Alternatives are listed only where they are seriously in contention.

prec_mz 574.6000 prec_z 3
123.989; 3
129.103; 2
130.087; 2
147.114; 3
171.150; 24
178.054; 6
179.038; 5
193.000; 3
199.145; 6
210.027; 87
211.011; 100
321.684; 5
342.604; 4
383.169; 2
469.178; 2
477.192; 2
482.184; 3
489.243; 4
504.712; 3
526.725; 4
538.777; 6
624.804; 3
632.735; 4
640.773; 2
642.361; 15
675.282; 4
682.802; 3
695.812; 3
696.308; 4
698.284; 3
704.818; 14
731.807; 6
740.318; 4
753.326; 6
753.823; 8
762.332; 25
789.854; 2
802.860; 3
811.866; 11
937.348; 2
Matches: unidentified
Neutral mass: 1720.778 Da

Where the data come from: Digestion protease: trypsin. MS/MS acquired on Q Exactive.